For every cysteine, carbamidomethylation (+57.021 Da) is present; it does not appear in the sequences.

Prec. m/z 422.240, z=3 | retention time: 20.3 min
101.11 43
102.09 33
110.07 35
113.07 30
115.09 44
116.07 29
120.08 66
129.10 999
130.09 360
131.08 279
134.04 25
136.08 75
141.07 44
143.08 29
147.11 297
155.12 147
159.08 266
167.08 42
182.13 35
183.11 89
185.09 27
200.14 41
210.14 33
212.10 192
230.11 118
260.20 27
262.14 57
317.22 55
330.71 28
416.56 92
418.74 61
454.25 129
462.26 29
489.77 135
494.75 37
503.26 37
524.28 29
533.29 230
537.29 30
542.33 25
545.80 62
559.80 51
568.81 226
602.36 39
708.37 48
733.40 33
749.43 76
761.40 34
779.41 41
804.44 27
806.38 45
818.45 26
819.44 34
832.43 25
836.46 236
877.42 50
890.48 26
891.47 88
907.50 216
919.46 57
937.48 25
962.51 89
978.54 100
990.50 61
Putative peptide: KASAASFREGLK - secure, 99%
Chemical formula: C55H93N17O17
Explained intensity: 78%
Backbone bonds with an ion: 10 of 11
Observed mass: 1263.698 Da
Cleavage: one end was not made by the enzyme
Residues the ladder does not order: R8-E9
Peak identities: 147.11 y1, 260.20 y2, 317.22 y3, 602.36 y5, 749.43 y6, 836.46 y7, 418.74 y7^2, 907.50 y8, 454.25 y8^2, 978.54 y9, 489.77 y9^2, 533.29 y10^2, 568.81 y11^2, 200.14 b2, 503.26 b10^2, 559.80 b11^2, 129.10 y1-H2O, 130.09 y1-NH3, 818.45 y7-H2O, 890.48 y8-NH3, 524.28 y10-H2O^2, 182.13 b2-H2O, 183.11 b2-NH3, 494.75 b10-NH3^2, 101.11 a1, 416.56 p-NH3^3, 115.09 internal-AA-CO, 131.08 internal-AS-CO, 141.07 internal-AS-H2O, 143.08 internal-AA, 159.08 internal-AS, 212.10 internal-ASA-H2O, 230.11 internal-ASA, 120.08 immonium F

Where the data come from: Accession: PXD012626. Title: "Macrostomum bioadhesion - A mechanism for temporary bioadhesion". Taxon: Macrostomum lignano. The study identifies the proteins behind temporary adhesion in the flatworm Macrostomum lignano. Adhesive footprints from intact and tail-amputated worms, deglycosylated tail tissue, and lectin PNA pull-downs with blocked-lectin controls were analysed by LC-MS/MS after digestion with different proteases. Experimental condition: strain: DV1; material: tail tissue; extract: deglycosylated. Enzyme: Lys-N. Setup: Q Exactive, HCD.